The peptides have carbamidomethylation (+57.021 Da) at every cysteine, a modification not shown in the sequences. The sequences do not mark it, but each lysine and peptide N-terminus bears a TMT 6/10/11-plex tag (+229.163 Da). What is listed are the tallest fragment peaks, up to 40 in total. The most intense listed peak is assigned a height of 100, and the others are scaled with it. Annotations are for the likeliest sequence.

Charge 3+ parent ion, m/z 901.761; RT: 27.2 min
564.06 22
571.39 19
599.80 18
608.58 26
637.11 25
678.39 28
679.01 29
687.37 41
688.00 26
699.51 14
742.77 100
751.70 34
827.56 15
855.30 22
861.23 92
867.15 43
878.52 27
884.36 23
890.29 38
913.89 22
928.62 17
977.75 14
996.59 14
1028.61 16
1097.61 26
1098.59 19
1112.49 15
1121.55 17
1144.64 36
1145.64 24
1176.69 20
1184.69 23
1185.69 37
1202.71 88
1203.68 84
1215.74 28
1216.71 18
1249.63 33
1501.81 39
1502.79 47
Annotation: {"878.52": "y8", "1202.71": "y11", "571.39": "b3", "699.51": "b4", "928.62": "b6", "1144.64": "b8", "1215.74": "b9", "608.58": "b9(2+)", "637.11": "b10(2+)", "687.37": "b11(2+)", "1501.81": "b12", "751.70": "b12(2+)", "913.89": "b15(2+)", "977.75": "b16(2+)", "1184.69": "y11-H2O", "678.39": "b11-H2O(2+)", "855.30": "b14-H2O(2+)", "1145.64": "b8 isotope", "1203.68": "y11 isotope", "1216.71": "b9 isotope"}
Peptide: NVQQDNSEAGTQPQVQTDAQQTS
Posterior probability: 90%
Runners-up: none
Molecular formula: C105[13C]4H176N33[15N]O46
Monoisotopic mass: 2702.2582 Da
Intensity explained: 49%
Cleavages seen: 10 of 22
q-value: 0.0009
Protein match: Heat shock protein 105 kDa (HSPH1, Q92598)
Location: 530-552
Neutral mass: 2702.261 Da
Peptide ends: one end was not made by the enzyme
Residues whose order the peaks leave open: N1-Q3, D5-N6, S7-E8, P13-V15, T17-S23

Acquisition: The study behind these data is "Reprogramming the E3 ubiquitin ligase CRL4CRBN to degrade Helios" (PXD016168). Sample origin: Homo sapiens. Conditions of this sample: run type: fraction series; strain: Jurkat; material: cells; health: T-cell acute lymphoblastic leukemia cell line; time: 4 hours; tmt channels: vehicle (DMSO) x3, ALV1 1 µM, ALV2 1 µM; fraction: 21. The proteins had been digested by trypsin. Data were collected with CID fragmentation on Orbitrap Fusion Lumos. Fragment tolerance: 0.5 m/z.